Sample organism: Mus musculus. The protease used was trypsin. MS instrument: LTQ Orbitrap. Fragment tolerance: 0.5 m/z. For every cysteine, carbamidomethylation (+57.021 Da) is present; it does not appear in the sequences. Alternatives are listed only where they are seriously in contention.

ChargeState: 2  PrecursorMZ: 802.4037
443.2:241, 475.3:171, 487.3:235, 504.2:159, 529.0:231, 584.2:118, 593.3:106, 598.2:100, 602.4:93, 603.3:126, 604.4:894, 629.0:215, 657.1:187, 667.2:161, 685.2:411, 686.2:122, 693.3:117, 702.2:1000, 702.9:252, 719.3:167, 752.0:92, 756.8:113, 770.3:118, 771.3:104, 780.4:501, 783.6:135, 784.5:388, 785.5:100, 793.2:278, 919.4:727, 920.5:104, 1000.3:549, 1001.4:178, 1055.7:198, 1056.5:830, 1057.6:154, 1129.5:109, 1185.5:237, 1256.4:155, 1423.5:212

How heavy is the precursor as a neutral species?
The expression (m/z − 1.00728) × 2 evaluates to 1602.793 Da.

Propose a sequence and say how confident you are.
  TVFAEHISDECK[Label:13C(6)]R[Label:13C(6)], 0.99

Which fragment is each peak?
mz,ion
443.2,b8(2+)
475.3,y3
529.0,y8(2+)
593.3,y9(2+)
604.4,y4
629.0,y10(2+)
667.2,b6-18
685.2,b6
686.2,b6 isotope
702.2,y11(2+)
719.3,y5
752.0,y12(2+)
780.4,b7-18
793.2,p-18(2+)
919.4,y7
920.5,y7 isotope
1000.3,b9
1001.4,b9 isotope
1056.5,y8
1057.6,y8 isotope
1129.5,b10
1185.5,y9
1256.4,y10
1423.5,b12

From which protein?
Large ribosomal subunit protein uL3 (Rpl3, P27659), residues 104 to 116.

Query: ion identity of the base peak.
The signal at m/z 702.2 corresponds to y11(2+), namely the last 11 residues (FAEHISDECKR), charge 2+.